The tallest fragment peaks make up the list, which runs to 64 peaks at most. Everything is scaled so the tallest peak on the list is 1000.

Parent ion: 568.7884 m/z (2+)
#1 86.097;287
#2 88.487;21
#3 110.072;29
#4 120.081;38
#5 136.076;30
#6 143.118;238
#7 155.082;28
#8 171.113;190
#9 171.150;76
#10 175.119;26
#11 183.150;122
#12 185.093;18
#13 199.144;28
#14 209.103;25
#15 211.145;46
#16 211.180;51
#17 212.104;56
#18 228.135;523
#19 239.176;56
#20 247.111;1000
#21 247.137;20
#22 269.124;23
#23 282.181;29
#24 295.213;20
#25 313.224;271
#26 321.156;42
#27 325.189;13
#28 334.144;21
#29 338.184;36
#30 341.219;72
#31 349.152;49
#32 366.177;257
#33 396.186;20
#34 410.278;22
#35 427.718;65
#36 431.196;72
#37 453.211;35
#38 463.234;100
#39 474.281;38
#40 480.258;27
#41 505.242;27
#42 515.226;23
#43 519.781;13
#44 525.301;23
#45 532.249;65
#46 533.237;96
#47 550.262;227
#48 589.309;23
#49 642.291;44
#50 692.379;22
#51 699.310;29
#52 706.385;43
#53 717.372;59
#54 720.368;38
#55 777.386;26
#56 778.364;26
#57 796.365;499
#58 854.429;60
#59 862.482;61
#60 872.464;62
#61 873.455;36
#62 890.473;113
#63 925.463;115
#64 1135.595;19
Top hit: GIGLPGPNPSPM [strong]
Modifications: none; Monoisotopic mass: 1135.5696 Da; Mass error: -6.4 ppm; Explained intensity: 75%; Backbone bonds with an ion: 8 of 11; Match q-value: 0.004; Protein match: Decreased expression in renal and prostate cancer protein (DERPC, P0CG12); Residues: 323-334; Peptide ends: one end was not made by the enzyme
Explained peaks: 247.111 y2; 334.144 y3; 431.196 y4; 642.291 y6; 699.310 y7; 796.365 y8; 171.113 b2; 228.135 b3; 341.219 b4; 706.385 b8; 890.473 b10; 778.364 y8-H2O; 872.464 b10-H2O; 873.455 b10-NH3; 143.118 a2; 313.224 a4; 862.482 a10; 155.082 internal PG; 183.150 internal LP-CO; 185.093 internal PS; 211.145 internal LP; 212.104 internal PN; 269.124 internal GPN; 325.189 internal GLPG; 366.177 internal PGPN; 396.186 internal PNPS; 550.262 internal PGPNPS; 86.097 imm L/I

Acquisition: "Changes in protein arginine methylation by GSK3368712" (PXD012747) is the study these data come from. The material is from Homo sapiens. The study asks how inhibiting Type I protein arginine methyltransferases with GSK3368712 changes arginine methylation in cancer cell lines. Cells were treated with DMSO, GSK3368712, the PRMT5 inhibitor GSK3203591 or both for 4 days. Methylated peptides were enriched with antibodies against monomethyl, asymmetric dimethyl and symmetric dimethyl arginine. Proteolysis was carried out with trypsin. Ion dissociation was performed by HCD.